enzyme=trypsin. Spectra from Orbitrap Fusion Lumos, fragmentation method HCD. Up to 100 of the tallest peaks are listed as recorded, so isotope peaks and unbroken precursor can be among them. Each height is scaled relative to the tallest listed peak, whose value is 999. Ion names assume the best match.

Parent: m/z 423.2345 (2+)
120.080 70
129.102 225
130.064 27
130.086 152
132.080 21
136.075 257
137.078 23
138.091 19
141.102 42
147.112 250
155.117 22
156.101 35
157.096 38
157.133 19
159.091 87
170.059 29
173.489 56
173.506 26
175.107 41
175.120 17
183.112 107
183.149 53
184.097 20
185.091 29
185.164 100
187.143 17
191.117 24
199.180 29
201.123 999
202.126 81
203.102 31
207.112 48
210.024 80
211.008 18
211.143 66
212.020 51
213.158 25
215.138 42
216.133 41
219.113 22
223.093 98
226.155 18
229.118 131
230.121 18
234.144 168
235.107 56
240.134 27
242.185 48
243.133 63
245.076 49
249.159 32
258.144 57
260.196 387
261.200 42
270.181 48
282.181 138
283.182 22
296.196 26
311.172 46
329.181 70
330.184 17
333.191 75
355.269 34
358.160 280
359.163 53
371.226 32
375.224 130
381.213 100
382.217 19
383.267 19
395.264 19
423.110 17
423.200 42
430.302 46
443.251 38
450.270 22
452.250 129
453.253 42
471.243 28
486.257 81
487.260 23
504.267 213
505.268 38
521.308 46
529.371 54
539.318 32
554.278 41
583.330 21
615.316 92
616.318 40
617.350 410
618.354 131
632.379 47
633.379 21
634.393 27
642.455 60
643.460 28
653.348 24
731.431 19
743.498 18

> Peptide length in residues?
7 residues long.

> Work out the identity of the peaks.
- 147.11: y1 +K
- 260.20: y2 +L
- 375.22: y3 +D
- 504.27: y4 +E
- 617.35: y5 +I
- 229.12: b2 +DL
- 471.24: b4 +IE
- 129.10: y1-H2O
- 130.09: y1-NH3
- 242.19: y2-H2O
- 486.26: y4-H2O
- 201.12: a2
- 443.25: a4
- 358.16: internal IED
- 202.13: a2 isotope
- 230.12: b2 isotope
- 261.20: y2 isotope
- 359.16: internal IED isotope
- 487.26: y4-H2O isotope
- 505.27: y4 isotope
- 618.35: y5 isotope

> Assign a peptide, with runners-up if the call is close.
DLIEDLK
Certainty: very high
Probable second peptide in the scan: EKPLALYAFSK, 3+, precursor 422.91. Ions: y2 234.14, b2 258.14, y3 381.21, y4 452.25, b5 539.32, y5 615.32